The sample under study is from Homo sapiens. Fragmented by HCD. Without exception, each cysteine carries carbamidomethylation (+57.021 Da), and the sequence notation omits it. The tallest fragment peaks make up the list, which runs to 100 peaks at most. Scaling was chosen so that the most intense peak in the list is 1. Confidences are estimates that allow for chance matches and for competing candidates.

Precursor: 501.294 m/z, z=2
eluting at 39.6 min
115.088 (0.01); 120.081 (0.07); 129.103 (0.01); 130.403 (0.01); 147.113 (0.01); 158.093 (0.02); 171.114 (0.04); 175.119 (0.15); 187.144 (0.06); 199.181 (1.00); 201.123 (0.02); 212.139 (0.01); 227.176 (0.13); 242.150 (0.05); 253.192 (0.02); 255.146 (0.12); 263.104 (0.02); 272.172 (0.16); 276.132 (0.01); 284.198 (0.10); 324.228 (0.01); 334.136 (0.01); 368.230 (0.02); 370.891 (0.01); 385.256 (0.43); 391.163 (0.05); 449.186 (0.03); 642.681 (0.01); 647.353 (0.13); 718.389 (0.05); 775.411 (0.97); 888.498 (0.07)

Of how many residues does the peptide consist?
The peptide is 9 residues long.

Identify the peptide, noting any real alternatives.
IIGAFDIPR (0.99)

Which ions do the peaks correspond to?
120.081 -> F immonium, 158.093 -> y1-NH3, 171.114 -> IG internal, 175.119 -> y1, 199.181 -> a2, 227.176 -> b2, 242.150 -> IGA internal, 255.146 -> y2-NH3, 263.104 -> FD internal, 272.172 -> y2, 276.132 -> GAF internal, 284.198 -> b3, 368.230 -> y3-NH3, 385.256 -> y3, 391.163 -> GAFD internal, 647.353 -> y5, 718.389 -> y6, 775.411 -> y7, 888.498 -> y8

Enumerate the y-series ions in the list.
y1, y2, y3, y5, y6, y7 and y8.